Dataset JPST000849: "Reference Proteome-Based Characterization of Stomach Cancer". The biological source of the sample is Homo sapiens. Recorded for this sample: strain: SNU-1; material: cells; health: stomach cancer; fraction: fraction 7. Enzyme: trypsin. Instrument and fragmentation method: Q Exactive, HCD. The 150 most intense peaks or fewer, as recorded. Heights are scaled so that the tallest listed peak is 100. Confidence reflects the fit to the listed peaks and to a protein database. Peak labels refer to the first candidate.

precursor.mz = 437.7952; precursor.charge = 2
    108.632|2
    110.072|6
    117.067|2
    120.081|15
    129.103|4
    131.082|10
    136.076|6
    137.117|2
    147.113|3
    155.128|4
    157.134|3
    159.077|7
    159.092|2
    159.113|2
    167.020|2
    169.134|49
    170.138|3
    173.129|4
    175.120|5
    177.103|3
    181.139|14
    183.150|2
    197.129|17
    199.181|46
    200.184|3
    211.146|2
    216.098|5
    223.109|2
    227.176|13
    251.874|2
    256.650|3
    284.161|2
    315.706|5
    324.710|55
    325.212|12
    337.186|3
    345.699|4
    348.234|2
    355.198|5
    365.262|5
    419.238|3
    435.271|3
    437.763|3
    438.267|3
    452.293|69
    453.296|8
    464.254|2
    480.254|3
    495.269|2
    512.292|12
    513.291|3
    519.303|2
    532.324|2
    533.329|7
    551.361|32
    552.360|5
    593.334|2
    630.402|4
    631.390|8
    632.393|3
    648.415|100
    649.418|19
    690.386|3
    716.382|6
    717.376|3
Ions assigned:
* 181.139 = y_1
* 365.262 = y_3
* 452.293 = y_4
* 551.361 = y_5
* 648.415 = y_6
* 324.710 = y_6²⁺
* 227.176 = b_2
* 348.234 = y_3-NH3
* 435.271 = y_4-NH3
* 630.402 = y_6-H2O
* 631.390 = y_6-NH3
* 315.706 = y_6-H2O²⁺
* 199.181 = a_2
* 131.082 = internal SA-CO
* 159.077 = internal SA
* 169.134 = internal PV-CO
* 183.150 = internal LP-CO
* 197.129 = internal PV
* 211.146 = internal LP
* 284.161 = internal PVS
* 355.198 = internal PVSA
* 170.138 = internal PV-CO 13C
* 200.184 = a_2 13C
* 325.212 = y_6²⁺ 13C
* 453.296 = y_4 13C
* 552.360 = y_5 13C
* 632.393 = y_6-NH3 13C
* 649.418 = y_6 13C
Sequence: ILPVSAIR(+6.02)
Est. probability: 99%
Competing matches: nothing close
Modified residues: a heavy SILAC label on R8
Error: +1.7 ppm
Bond coverage: 5 of 7
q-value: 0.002
Protein match: 1-phosphatidylinositol 4,5-bisphosphate phosphodiesterase beta-3 (PLCB3, Q01970)
Location: 810-817
Order not fixed by the main ion series: A6-I7